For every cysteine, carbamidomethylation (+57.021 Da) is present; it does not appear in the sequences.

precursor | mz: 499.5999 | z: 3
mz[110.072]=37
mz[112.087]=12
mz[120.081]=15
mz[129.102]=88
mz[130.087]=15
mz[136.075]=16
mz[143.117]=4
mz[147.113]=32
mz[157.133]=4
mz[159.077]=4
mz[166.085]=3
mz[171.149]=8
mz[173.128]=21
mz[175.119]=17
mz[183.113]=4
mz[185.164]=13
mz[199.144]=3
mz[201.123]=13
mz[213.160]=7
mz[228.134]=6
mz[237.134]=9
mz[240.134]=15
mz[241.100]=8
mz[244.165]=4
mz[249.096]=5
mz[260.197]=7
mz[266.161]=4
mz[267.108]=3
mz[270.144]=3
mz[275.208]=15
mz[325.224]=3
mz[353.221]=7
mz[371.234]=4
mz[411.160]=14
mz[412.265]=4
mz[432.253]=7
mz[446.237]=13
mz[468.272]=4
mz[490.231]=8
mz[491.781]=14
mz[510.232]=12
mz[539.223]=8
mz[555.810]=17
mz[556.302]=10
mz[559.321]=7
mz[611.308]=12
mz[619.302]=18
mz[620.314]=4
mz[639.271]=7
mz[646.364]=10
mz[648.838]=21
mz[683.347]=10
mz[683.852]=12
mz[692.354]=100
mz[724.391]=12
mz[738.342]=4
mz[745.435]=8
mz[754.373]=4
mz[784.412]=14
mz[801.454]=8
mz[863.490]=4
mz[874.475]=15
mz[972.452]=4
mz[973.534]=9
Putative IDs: {"ISGEHVEVYAHKK": "99%"}
PTMs: none
Elemental formula: C67H105N19O20
Mass error: -0.3 ppm
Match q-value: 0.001
Fragment assignments:
* 110.072 = immonium H
* 129.102 = y1-H2O
* 130.087 = y1-NH3
* 136.075 = immonium Y
* 147.113 = y1
* 173.128 = a2
* 183.113 = b2-H2O
* 201.123 = b2
* 237.134 = int. HV
* 240.134 = b3-H2O
* 249.096 = int. EH-H2O
* 266.161 = int. HK
* 267.108 = int. EH
* 275.208 = y2
* 411.160 = int. SGEH
* 412.265 = y3
* 555.810 = y9++
* 646.364 = y5
* 648.838 = y11++
* 683.347 = y12-H2O++
* 683.852 = y12-H2O++ isotope
* 692.354 = y12++
* 745.435 = y6
* 874.475 = y7
* 973.534 = y8

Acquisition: Cleavage enzyme: trypsin.